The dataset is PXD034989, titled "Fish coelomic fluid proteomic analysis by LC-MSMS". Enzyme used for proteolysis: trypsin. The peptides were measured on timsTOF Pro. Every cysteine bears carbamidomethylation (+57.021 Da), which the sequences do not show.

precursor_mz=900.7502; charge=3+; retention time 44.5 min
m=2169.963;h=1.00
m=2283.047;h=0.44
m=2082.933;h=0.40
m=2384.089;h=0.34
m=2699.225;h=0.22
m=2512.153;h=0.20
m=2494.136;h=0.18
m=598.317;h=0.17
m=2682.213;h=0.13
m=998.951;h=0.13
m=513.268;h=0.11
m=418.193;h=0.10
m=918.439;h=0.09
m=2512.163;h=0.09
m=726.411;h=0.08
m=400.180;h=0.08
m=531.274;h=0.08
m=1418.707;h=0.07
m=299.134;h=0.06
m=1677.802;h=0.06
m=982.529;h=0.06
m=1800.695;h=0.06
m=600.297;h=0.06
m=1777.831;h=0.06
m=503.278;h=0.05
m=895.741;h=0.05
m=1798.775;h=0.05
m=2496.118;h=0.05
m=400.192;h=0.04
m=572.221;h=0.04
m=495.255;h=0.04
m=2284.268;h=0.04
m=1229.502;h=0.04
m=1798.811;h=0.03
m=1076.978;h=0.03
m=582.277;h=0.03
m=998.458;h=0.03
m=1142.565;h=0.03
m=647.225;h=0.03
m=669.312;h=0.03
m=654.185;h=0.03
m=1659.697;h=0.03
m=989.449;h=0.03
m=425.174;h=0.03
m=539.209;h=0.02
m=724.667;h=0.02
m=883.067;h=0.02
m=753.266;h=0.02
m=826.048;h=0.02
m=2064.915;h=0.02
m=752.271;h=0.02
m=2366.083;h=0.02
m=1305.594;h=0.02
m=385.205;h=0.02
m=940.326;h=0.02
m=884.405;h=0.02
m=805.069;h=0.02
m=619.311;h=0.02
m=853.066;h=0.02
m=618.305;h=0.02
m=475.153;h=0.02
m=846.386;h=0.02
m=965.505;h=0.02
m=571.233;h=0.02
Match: TSQTLSSCGTCVSWYQQKPGEAPK
Confidence: 0.99
Modified residues: only the fixed ones
Error: -1.2 ppm
Backbone bonds with an ion: 12 of 23
Neutral mass: 2699.229 Da
Order not shown by the fragments: T1-S2, G9-T10, C11-V12, S13-Y15, P19-K24
Labelled peaks:
m=2169.963;h=1.00 = y19
m=2283.047;h=0.44 = y20
m=2082.933;h=0.40 = y18
m=2384.089;h=0.34 = y21
m=2699.225;h=0.22 = unknown
m=2512.153;h=0.20 = unknown
m=2494.136;h=0.18 = y22-18
m=598.317;h=0.17 = y6
m=2682.213;h=0.13 = unknown
m=998.951;h=0.13 = unknown
m=513.268;h=0.11 = b5-18
m=418.193;h=0.10 = b4
m=918.439;h=0.09 = y16^2
m=2512.163;h=0.09 = y22
m=726.411;h=0.08 = y7
m=400.180;h=0.08 = b4-18
m=531.274;h=0.08 = b5
m=1418.707;h=0.07 = y12
m=299.134;h=0.06 = b3-18
m=1677.802;h=0.06 = y14
m=982.529;h=0.06 = y9
m=1800.695;h=0.06 = unknown
m=600.297;h=0.06 = b6-18
m=1777.831;h=0.06 = unknown
m=503.278;h=0.05 = a5
m=895.741;h=0.05 = unknown
m=1798.775;h=0.05 = unknown
m=2496.118;h=0.05 = unknown
m=400.192;h=0.04 = unknown
m=572.221;h=0.04 = unknown
m=495.255;h=0.04 = unknown
m=2284.268;h=0.04 = unknown
m=1229.502;h=0.04 = unknown
m=1798.811;h=0.03 = unknown
m=1076.978;h=0.03 = y19-17^2
m=582.277;h=0.03 = unknown
m=998.458;h=0.03 = y17^2
m=1142.565;h=0.03 = unknown
m=647.225;h=0.03 = unknown
m=669.312;h=0.03 = unknown
m=654.185;h=0.03 = unknown
m=1659.697;h=0.03 = unknown
m=989.449;h=0.03 = y17-18^2
m=425.174;h=0.03 = unknown
m=539.209;h=0.02 = unknown
m=724.667;h=0.02 = unknown
m=883.067;h=0.02 = unknown
m=753.266;h=0.02 = unknown
m=826.048;h=0.02 = unknown
m=2064.915;h=0.02 = y18-18
m=752.271;h=0.02 = unknown
m=2366.083;h=0.02 = y21-18
m=1305.594;h=0.02 = unknown
m=385.205;h=0.02 = unknown
m=940.326;h=0.02 = unknown
m=884.405;h=0.02 = unknown
m=805.069;h=0.02 = unknown
m=619.311;h=0.02 = unknown
m=853.066;h=0.02 = unknown
m=618.305;h=0.02 = b6
m=475.153;h=0.02 = unknown
m=846.386;h=0.02 = unknown
m=965.505;h=0.02 = y9-17
m=571.233;h=0.02 = unknown